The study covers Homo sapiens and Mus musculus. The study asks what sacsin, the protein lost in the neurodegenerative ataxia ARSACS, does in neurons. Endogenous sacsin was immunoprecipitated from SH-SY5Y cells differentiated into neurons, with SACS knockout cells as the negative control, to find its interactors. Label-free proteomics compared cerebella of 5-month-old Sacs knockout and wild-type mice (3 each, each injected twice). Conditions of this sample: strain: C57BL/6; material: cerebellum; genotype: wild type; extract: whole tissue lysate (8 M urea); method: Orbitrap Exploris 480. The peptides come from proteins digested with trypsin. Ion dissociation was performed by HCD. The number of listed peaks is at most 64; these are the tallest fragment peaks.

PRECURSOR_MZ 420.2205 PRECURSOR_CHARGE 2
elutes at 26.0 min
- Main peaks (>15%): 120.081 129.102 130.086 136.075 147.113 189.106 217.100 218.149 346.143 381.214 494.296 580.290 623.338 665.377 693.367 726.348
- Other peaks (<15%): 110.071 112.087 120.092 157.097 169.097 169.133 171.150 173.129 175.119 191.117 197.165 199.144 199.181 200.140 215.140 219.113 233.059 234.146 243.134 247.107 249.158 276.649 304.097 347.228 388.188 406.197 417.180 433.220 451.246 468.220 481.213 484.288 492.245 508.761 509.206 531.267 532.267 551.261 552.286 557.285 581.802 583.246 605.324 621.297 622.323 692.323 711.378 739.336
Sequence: ICELYAK
Estimated probability: 0.65
Alternative assignments: LCELYAK (0.35)
Measured neutral mass: 838.426 Da
Fragment matches for the leading candidate:
129.102	y1-H2O
130.086	y1-NH3
136.075	imm. Y
147.113	y1
189.106	a2
200.140	y2-H2O
215.140	internal EL-CO
217.100	b2
218.149	y2
233.059	internal CE
243.134	internal EL
346.143	b3
381.214	y3
388.188	internal ELY-H2O
406.197	internal ELY
494.296	y4
509.206	internal CELY
605.324	y5-H2O
623.338	y5
726.348	y6